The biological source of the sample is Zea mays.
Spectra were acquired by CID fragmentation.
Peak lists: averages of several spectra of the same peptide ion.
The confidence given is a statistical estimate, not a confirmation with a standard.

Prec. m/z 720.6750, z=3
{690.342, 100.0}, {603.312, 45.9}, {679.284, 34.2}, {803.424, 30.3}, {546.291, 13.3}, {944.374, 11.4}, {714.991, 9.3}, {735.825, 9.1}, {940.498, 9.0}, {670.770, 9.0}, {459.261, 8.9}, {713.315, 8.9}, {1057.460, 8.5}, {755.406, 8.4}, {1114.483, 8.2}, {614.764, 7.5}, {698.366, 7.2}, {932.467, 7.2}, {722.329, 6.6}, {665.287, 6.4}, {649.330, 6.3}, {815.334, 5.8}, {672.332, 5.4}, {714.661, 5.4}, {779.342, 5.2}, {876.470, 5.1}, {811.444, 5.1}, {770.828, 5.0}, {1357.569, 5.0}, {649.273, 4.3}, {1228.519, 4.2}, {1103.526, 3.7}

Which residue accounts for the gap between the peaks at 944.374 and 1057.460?
The residue matching the gap of 113.086 is leucine or isoleucine (L/I), residue mass 113.084.

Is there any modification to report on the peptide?
Nope.

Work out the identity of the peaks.
y5 at 459.261, y6 at 546.291, y7 at 603.312, b11²⁺ at 614.764, b12-NH3²⁺ at 670.770, y8-H2O at 672.332, b12²⁺ at 679.284, y8 at 690.342, p-H2O³⁺ at 714.661, p-NH3³⁺ at 714.991, b13²⁺ at 735.825, b14-NH3²⁺ at 770.828, b14²⁺ at 779.342, y9 at 803.424, b7 at 815.334, y10 at 932.467, b8 at 944.374, b9 at 1057.460, y12 at 1103.526, b10 at 1114.483, b11 at 1228.519, b12 at 1357.569

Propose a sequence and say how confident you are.
- GYDVHGWELGNELSGSGVGAR [very high]